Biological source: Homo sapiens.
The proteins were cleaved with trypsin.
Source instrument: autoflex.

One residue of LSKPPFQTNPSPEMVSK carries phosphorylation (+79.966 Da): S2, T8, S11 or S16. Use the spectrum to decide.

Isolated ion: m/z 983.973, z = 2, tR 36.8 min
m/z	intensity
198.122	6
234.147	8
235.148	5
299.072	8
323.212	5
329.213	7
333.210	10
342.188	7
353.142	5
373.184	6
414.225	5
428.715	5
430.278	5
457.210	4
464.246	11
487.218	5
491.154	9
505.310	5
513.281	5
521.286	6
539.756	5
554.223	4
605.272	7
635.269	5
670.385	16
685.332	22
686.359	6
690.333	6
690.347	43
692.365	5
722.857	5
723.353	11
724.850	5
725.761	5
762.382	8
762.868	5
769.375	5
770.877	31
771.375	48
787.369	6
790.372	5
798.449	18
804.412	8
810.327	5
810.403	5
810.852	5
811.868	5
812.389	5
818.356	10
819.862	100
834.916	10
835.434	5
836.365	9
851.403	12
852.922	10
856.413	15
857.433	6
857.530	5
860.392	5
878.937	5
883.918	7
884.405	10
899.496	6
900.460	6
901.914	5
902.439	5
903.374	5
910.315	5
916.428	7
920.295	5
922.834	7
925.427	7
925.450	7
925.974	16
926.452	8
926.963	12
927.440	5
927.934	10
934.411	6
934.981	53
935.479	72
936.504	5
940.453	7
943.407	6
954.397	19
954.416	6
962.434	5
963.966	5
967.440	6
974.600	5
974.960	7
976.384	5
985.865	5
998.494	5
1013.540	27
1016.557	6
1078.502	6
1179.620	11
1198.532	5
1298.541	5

The residue carrying it is S11: LSKPPFQTNPS(+79.97)PEMVSK. Supporting ion data: b8 at 899.496, y8 at 954.397 and b9 at 1013.540. Fit: S11, not T8. The modification must be on S11, not on S16, to fit y3 at 333.210, y4 at 464.246 and y6 at 690.347. The ions y14^2 at 819.862, y8 at 954.397 and b9 at 1013.540 fit S11 and not S2.

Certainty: 0.99
Annotation:
234.147: y2
329.213: b3
333.210: y3
373.184: int PFQ
428.715: y8-H3PO4^2
457.210: int PEMV
464.246: y4
491.154: int PS(+79.97)PE
505.310: b5-H2O
670.385: b6
685.332: int PPFQTN
690.347: y6
770.877: y14-H3PO4^2
771.375: y14-H3PO4^2 isotope
798.449: b7
810.852: y14-H2O^2
819.862: y14^2
834.916: y15-H3PO4^2
856.413: y8-H3PO4
883.918: y15^2
899.496: b8
901.914: b16-H2O^2
927.440: y16^2
927.934: y16^2 isotope
934.981: p-H3PO4^2
935.479: p-H3PO4^2 isotope
954.397: y8
974.960: p-H2O^2
1013.540: b9
1179.620: b11-H3PO4